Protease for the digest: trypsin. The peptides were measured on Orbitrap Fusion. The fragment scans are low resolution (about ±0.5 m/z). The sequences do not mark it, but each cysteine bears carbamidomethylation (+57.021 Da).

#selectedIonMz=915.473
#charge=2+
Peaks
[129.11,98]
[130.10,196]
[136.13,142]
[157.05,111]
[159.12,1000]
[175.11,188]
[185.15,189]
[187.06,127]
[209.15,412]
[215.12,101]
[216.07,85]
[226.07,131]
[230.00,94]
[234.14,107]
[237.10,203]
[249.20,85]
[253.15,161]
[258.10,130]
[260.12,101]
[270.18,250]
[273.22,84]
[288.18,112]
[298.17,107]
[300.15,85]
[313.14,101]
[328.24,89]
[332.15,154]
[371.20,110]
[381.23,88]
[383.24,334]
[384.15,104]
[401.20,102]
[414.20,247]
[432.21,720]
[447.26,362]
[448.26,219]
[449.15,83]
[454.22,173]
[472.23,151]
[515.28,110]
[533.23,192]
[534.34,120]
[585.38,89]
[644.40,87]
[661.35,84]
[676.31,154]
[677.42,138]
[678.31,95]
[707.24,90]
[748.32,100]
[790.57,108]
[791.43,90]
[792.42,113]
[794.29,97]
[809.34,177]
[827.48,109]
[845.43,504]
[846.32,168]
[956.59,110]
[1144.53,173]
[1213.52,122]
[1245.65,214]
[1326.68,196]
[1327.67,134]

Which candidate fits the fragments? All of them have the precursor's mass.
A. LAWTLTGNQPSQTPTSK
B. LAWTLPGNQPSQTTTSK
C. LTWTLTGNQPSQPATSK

LAWTLTGNQPSQTPTSK, option A. Number of matched b and y ions: 12 for A, 6 for B and 5 for C.

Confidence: 0.99
Peak assignments:
| m/z | ion |
|---|---|
| 234.14 | y2 |
| 432.21 | y4 |
| 533.23 | y5 |
| 661.35 | y6 |
| 748.32 | y7 |
| 845.43 | y8 |
| 1144.53 | y11 |
| 1245.65 | y12 |
| 185.15 | b2 |
| 371.20 | b3 |
| 472.23 | b4 |
| 585.38 | b5 |
| 129.11 | y1-H2O |
| 130.10 | y1-NH3 |
| 515.28 | y5-H2O |
| 454.22 | b4-H2O |
| 157.05 | a2 |
| 414.20 | y4-H2O or y8-H2O++ |
| 159.12 | imm. W |
| 846.32 | y8 iso1 |